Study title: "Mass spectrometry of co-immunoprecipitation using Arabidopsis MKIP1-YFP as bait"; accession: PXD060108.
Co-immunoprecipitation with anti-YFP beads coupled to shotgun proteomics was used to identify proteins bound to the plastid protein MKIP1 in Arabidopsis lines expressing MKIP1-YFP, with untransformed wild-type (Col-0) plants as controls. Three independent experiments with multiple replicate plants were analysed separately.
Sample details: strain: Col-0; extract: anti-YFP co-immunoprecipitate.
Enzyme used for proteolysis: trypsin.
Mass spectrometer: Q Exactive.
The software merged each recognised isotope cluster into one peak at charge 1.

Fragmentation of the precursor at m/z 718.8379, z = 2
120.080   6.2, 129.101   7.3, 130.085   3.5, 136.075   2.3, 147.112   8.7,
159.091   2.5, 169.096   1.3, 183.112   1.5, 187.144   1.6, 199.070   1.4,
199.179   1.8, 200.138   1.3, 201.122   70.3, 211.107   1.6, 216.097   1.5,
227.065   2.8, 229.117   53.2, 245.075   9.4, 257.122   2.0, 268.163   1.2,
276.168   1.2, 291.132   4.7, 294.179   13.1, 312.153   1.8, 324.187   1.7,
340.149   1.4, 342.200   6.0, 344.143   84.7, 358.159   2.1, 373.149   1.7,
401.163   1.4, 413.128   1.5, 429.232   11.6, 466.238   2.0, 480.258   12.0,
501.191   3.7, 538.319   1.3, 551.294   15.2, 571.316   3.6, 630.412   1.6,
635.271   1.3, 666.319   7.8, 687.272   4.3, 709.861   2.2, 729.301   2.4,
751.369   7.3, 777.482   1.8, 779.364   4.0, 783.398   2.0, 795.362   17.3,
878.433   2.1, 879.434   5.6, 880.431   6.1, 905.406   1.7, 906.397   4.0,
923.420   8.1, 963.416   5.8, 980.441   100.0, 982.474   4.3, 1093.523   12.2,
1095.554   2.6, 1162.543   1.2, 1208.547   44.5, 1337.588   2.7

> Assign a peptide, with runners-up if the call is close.
VEDIGQEDAWFK - 0.99

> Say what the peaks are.
F immonium (120.080) | y1-18 (129.101) | y1-17 (130.085) | y1 (147.112) | W immonium (159.091) | a2 (201.122) | b2-18 (211.107) | internal-ED-18 (227.065) | b2 (229.117) | internal-ED (245.075) | y2-18 (276.168) | y2 (294.179) | internal-EDI-18 (340.149) | b3 (344.143) | internal-EDI (358.159) | internal-DAW (373.149) | y3 (480.258) | y4 (551.294) | y5 (666.319) | y6 (795.362) | y7-18 (905.406) | y7-17 (906.397) | y7 (923.420) | y8-17 (963.416) | y8 (980.441) | y9 (1093.523) | y10 (1208.547) | y11 (1337.588)

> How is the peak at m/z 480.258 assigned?
Peak m/z 480.258 -> y3: the last 3 residues (WFK), charge 1+.

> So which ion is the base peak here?
The peak at m/z 980.441 comes from y8, that is, the last 8 residues (GQEDAWFK), charge 1+.

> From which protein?
Protein ACTIVITY OF BC1 COMPLEX KINASE 8, chloroplastic (ABC1K8, Q93Y08), residues 138 to 149 (other genes whose proteins hold it: 1).